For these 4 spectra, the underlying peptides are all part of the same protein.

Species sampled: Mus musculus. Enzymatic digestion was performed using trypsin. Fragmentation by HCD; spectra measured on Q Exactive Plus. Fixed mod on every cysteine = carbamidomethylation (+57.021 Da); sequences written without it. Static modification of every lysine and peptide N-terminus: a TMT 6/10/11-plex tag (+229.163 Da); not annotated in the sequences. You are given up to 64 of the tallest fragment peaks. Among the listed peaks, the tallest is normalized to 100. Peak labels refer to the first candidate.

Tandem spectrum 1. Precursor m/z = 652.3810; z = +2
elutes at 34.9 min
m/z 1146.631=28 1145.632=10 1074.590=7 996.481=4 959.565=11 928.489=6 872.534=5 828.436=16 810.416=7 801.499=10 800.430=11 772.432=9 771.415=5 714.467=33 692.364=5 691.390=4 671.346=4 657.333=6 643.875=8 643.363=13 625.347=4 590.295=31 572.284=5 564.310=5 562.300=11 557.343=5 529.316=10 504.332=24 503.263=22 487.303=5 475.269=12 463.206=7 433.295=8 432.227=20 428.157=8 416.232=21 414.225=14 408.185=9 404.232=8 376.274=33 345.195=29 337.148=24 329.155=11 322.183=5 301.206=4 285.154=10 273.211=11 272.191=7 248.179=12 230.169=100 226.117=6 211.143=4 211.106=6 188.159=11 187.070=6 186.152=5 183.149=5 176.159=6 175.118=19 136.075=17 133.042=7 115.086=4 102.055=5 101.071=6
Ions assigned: 376.274 y1; 504.332 y2; 714.467 y4; 801.499 y5; 872.534 y6; 959.565 y7; 345.195 b1; 432.227 b2; 503.263 b3; 590.295 b4; 800.430 b6; 928.489 b7; 487.303 y2-NH3; 572.284 b4-H2O; 404.232 a2; 475.269 a3; 562.300 a4; 772.432 a6; 101.071 Imm-Q; 230.169 cleaved tag
ID: DSASPIQK, probability 0.99

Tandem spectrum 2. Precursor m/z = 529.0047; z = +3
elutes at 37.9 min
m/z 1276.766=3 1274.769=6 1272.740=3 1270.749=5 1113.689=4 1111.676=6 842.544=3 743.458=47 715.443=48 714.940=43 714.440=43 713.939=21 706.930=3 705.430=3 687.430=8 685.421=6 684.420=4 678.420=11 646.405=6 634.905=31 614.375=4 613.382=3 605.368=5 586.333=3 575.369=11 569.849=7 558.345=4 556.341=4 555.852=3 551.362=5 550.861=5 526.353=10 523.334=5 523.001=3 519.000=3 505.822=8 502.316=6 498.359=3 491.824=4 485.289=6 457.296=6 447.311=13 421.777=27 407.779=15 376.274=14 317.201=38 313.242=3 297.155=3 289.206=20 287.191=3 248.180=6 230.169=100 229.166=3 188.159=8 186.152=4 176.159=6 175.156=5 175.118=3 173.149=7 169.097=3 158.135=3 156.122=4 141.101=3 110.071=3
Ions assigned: 376.274 y1; 447.311 y2; 575.369 y3; 646.405 y4; 743.458 y5; 550.861 y6^2+; 634.905 y8^2+; 317.201 b1; 485.289 b3; 842.544 b4; 421.777 b4^2+; 505.822 b6^2+; 569.849 b7^2+; 605.368 b8^2+; 558.345 y3-NH3; 289.206 a1; 457.296 a3; 523.001 parent-H2O^3+; 297.155 int. PAQ; 526.353 int. PAK; 230.169 cleaved tag; 523.334 parent-H2O^3+ M+1; 551.362 y6^2+ M+1
ID: SPAKPAQAK, probability 0.99

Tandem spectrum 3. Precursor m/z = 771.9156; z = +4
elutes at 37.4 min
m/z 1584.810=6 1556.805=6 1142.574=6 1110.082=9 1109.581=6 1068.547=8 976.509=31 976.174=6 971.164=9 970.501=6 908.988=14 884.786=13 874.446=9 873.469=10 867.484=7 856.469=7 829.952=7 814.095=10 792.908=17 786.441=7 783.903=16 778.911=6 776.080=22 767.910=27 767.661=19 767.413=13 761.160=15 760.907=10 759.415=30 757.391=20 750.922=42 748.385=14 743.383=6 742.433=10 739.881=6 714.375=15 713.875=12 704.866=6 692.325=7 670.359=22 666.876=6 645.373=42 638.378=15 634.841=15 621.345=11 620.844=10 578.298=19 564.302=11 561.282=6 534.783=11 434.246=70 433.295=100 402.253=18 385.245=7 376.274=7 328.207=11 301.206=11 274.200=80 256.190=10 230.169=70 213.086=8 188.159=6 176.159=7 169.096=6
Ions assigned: 376.274 y1; 433.295 y2; 645.373 y4; 759.415 y5; 874.446 y6; 666.876 y8^2+; 750.922 y10^2+; 786.441 y11^2+; 829.952 y12^2+; 873.469 y13^2+; 908.988 y14^2+; 1109.581 y18^2+; 301.206 b1; 402.253 b2; 328.207 b4^2+; 867.484 b6; 434.246 b6^2+; 534.783 b8^2+; 578.298 b9^2+; 634.841 b10^2+; 670.359 b11^2+; 713.875 b12^2+; 757.391 b13^2+; 1584.810 b14; 792.908 b14^2+; 776.080 b19^3+; 814.095 b20^3+; 884.786 b22^3+; 638.378 b4-NH3; 704.866 b12-H2O^2+; 748.385 b13-H2O^2+; 783.903 b14-H2O^2+; 1556.805 a14; 767.413 parent-H2O^4+; 767.661 parent-NH3^4+; 169.096 int. AP; 213.086 int. PD; 856.469 int. PATKDN; 230.169 cleaved tag; 714.375 b12^2+ M+1; 767.910 parent-NH3^4+ M+1; 1110.082 y18^2+ M+1
ID: ATPRPDSNSLASSAPATKDNPDGK, probability 0.99

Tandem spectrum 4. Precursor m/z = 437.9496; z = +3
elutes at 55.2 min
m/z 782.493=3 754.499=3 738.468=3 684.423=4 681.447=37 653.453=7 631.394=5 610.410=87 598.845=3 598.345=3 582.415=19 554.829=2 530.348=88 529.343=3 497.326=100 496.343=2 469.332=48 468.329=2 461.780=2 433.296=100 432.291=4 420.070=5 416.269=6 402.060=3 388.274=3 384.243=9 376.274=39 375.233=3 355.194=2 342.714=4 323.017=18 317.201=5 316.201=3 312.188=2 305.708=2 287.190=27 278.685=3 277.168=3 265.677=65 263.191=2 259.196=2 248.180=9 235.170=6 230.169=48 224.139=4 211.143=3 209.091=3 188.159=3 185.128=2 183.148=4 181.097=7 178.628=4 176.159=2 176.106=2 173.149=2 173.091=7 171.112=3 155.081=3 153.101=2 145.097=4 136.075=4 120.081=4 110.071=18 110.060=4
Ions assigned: 376.274 y1; 433.296 y2; 530.348 y3; 265.677 y3^2+; 631.394 y4; 316.201 y4^2+; 287.190 b1; 384.243 b2; 497.326 b3; 610.410 b4; 681.447 b5; 782.493 b6; 416.269 y2-NH3; 684.423 y5-H2O; 342.714 y5-H2O^2+; 259.196 a1; 469.332 a3; 582.415 a4; 653.453 a5; 754.499 a6; 145.097 int. AT-CO; 155.081 int. PG; 173.091 int. AT; 183.148 int. PI-CO; 185.128 int. LA; 211.143 int. PI; 230.169 cleaved tag
ID: GPILATPGK, probability 0.99

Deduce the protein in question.
Treacle protein (Tcof1, O08784).

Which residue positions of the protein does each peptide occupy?
SPAKPAQAK (214-222), GPILATPGK (319-327), ATPRPDSNSLASSAPATKDNPDGK (1065-1088), DSASPIQK (1300-1307).

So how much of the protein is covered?
50 of 1320 residues, which is 4%.